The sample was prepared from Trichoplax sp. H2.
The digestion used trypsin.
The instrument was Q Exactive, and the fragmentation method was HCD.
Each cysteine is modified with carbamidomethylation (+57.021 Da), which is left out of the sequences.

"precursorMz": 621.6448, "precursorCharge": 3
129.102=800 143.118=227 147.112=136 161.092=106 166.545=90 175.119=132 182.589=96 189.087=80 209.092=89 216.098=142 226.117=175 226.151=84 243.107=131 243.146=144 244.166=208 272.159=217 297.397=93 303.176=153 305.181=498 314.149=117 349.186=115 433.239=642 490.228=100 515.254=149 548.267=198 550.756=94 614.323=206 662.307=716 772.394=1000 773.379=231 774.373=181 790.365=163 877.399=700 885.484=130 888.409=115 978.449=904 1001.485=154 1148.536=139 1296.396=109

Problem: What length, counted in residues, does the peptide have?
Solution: A total of 19 residues.

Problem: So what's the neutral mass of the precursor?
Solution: Neutral mass = 3 × (m/z − 1.00728) = 1861.913 Da.

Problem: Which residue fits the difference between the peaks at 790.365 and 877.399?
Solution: Gap: 87.034 | Match: serine (S) | Residue mass: 87.032

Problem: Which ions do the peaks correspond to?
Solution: y1-H2O at 129.10, y1 at 147.11, int. TS-CO at 161.09, int. TS at 189.09, int. TN at 216.10, b2-NH3 at 226.12, int. QN at 243.11, b2 at 243.15, int. TGI at 272.16, y3 at 305.18, b7-H2O²⁺ at 349.19, y5 at 433.24, b5 at 515.25, y6 at 548.27, b6 at 614.32, y7 at 662.31, b8 at 772.39, y16-H2O²⁺ at 773.38, y8 at 790.37, y9 at 877.40, b9 at 885.48, y10 at 978.45

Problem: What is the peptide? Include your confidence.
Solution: NKGTNVTGITSQNDGASAK, 99%

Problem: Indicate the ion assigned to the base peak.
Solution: The identity of the m/z 772.394 peak is b8: the first 8 residues (NKGTNVTG), charge 1+.

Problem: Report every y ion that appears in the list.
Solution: y1, y3, y5, y6, y7, y8, y9 and y10.